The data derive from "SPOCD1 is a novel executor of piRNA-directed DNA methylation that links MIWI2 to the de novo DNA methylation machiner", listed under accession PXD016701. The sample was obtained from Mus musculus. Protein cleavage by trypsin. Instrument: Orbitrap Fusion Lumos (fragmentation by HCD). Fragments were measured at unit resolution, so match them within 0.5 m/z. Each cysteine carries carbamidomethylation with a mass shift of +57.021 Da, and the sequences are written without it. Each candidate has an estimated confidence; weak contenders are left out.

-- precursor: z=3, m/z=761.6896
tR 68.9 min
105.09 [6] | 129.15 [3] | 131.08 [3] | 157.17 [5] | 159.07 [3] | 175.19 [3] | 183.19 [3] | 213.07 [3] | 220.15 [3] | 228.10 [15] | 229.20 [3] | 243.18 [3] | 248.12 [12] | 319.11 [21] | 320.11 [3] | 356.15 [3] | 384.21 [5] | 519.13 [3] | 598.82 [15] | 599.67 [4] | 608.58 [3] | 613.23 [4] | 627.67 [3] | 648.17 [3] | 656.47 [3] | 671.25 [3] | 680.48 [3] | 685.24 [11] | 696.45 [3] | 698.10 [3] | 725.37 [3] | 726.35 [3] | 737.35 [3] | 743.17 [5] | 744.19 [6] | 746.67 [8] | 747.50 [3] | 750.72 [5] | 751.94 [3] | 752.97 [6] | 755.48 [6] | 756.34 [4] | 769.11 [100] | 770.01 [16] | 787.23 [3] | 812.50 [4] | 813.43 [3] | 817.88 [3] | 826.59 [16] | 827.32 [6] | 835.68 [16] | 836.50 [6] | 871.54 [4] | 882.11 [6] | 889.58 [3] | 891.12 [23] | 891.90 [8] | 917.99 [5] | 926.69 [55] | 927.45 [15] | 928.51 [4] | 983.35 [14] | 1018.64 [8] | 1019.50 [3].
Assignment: SCALAEDPQDLRDGFQHPAR (very strong)
Modifications: only the fixed ones
Monoisotopic mass: 2282.0498 Da
Bond coverage: 11 of 19
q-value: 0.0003
Protein: Cell division cycle and apoptosis regulator protein 1 (Ccar1, Q8CH18)
Location: 461-480
Peaks accounted for:
mz,ion
157.17,y1-H2O
175.19,y1
220.15,a2
228.10,y2-H2O
248.12,b2
319.11,b3
598.82,y10^2
656.47,y11^2
755.48,y6
769.11,y13^2
812.50,y7
813.43,y7+i
826.59,y14^2
891.12,y15^2
926.69,y16^2
983.35,y17^2
1018.64,y18^2